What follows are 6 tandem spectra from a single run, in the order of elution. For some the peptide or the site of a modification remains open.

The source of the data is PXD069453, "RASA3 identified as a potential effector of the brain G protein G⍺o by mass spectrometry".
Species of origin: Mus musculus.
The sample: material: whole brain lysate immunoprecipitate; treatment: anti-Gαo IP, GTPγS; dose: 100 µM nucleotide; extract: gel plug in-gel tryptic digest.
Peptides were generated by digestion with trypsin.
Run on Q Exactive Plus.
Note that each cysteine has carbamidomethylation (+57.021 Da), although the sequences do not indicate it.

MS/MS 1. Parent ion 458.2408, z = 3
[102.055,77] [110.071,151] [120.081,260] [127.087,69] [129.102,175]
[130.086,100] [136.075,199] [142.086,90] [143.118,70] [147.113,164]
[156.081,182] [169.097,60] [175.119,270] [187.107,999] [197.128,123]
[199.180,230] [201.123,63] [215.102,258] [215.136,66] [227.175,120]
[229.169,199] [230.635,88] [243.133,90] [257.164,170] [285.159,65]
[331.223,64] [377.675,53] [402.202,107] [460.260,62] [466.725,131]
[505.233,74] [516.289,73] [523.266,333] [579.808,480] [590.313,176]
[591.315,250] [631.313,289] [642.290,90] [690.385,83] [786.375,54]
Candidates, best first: {"DVLLQ[Deamidated]VEDERR": 0.99}
Bond coverage: 7 of 10 | Protein match: Myosin-9 (Myh9, Q8VDD5) | Protein positions: 1846-1856 | Species: Mus musculus
What each peak is:
imm(E): 102.06
y1: 175.12
a2: 187.11
internal LL-CO: 199.18
b2: 215.10
internal LQ[Deamidated]-CO: 215.14
internal LL: 227.18
y3++: 230.64
internal LQ[Deamidated]: 243.13
y2: 331.22
y6++: 402.20
y3: 460.26
y7++: 466.73
y8++: 523.27
y9++: 579.81
y6-NH3: 786.38

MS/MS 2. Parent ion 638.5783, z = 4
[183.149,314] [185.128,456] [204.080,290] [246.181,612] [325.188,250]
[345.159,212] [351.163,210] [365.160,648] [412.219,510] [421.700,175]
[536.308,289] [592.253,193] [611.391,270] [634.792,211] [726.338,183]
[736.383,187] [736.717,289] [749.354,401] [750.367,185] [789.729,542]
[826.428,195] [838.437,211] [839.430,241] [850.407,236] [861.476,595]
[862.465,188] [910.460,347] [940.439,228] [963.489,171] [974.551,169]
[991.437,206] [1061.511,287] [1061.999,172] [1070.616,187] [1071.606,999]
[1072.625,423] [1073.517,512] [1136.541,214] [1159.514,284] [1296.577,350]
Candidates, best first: {"ALCAEADRLQQSHPLSASQIQ[Deamidated]VK": 0.55, "ALCAEADRLQQSHPLSASQ[Deamidated]IQVK": 0.30, "anything else": 0.15}
The site of the modification is ambiguous.
Protein match: Spectrin alpha chain, non-erythrocytic 1 (Sptan1, P16546) | Protein positions: 313-335 | Species: Mus musculus
What each peak is (best match):
b2: 185.13
y2: 246.18
b3: 345.16
y10++: 536.31
y20+++: 736.38
y20+++ isotope: 736.72
y21+++: 789.73
y9: 974.55
y10: 1071.61

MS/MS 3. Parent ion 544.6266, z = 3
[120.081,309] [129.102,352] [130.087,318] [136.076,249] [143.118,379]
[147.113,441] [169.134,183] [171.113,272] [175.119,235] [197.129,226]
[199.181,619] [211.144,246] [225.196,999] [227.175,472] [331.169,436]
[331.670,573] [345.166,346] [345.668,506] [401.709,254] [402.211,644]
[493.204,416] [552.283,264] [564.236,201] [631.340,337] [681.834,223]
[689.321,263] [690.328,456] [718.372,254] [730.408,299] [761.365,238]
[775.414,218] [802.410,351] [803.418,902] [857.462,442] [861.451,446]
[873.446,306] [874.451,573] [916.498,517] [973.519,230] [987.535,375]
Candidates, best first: unassigned

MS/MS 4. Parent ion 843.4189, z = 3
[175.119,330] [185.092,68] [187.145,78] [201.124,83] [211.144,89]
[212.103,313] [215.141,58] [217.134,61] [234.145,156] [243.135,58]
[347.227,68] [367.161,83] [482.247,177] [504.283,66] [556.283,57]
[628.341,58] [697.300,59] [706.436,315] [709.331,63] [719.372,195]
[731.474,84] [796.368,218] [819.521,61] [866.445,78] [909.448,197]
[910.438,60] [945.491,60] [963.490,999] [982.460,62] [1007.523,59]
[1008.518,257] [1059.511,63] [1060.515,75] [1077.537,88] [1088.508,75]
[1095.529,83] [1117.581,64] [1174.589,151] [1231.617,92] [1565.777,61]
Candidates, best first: {"[Acetyl]-EYQPHVIVSTTGPNPFNTLTDR": 0.85, "anything else": 0.15}
Bond coverage: 13 of 21 | Protein match: Alpha-adducin (Add1, Q9QYC0) | Protein positions: 549-570 | Species: Mus musculus
What each peak is:
y1: 175.12
internal TL-CO: 187.15
internal PN: 212.10
internal TL: 215.14
y8++: 482.25
y4: 504.28
b5: 697.30
y6: 719.37
b6: 796.37
y7: 866.45
b7: 909.45
y8-H2O: 945.49
y8: 963.49
b8: 1008.52
y9-H2O: 1059.51
y9-NH3: 1060.52
y9: 1077.54
b9: 1095.53
y10: 1174.59
y11: 1231.62
b14: 1565.78

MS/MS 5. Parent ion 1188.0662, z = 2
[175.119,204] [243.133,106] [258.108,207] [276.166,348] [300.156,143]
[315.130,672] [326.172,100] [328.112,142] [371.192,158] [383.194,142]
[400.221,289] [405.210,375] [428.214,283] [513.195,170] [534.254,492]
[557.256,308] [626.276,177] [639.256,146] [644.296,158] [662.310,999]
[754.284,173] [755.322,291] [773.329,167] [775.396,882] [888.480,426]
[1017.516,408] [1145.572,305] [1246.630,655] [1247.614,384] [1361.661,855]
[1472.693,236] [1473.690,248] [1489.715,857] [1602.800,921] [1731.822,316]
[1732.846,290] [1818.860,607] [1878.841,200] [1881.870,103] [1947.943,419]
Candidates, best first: {"DAAGLESQ[Deamidated]LQDTQELLQEETR": 0.99}
Bond coverage: 18 of 20 | Protein match: Myosin-10 (Myh10, Q61879) | Protein positions: 1309-1329 | Species: Mus musculus
What each peak is:
y1: 175.12
internal LE: 243.13
b3: 258.11
y2: 276.17
internal GLE: 300.16
b4: 315.13
internal Q[Deamidated]LQ: 371.19
a5: 400.22
y3: 405.21
b5: 428.21
y4: 534.25
b6: 557.26
b7-H2O: 626.28
b7: 644.30
y5: 662.31
b8-H2O: 755.32
b8: 773.33
y6: 775.40
y7: 888.48
y8: 1017.52
y9: 1145.57
y10: 1246.63
y11: 1361.66
y12-NH3: 1472.69
y12-NH3 isotope: 1473.69
y12: 1489.72
y13: 1602.80
y14: 1731.82
y15: 1818.86

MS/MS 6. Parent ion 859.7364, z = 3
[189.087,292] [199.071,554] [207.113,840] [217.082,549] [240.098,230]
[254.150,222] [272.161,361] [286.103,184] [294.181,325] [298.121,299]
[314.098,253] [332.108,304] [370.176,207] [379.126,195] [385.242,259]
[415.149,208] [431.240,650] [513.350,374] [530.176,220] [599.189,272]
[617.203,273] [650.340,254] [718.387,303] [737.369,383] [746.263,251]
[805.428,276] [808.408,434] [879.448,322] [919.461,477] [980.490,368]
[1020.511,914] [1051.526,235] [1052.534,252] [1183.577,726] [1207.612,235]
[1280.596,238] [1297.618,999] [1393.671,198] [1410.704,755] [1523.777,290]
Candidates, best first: {"ESSEDSFLSAIINYTNSSTVHFK selected as M+1": 0.70, "anything else": 0.30}
What each peak is:
a2: 189.09
b2-H2O: 199.07
b2: 217.08
internal LSA-H2O: 254.15
internal LSA: 272.16
b3-H2O: 286.10
y2: 294.18
internal SED-H2O: 314.10
internal SED: 332.11
internal LSAI: 385.24
b4-H2O: 415.15
y3: 431.24
b5-H2O: 530.18
b6-H2O: 617.20
y6: 718.39
y7: 805.43
y8: 919.46
y9: 1020.51
y10: 1183.58
y11-NH3: 1280.60
y11: 1297.62
y12: 1410.70
y13: 1523.78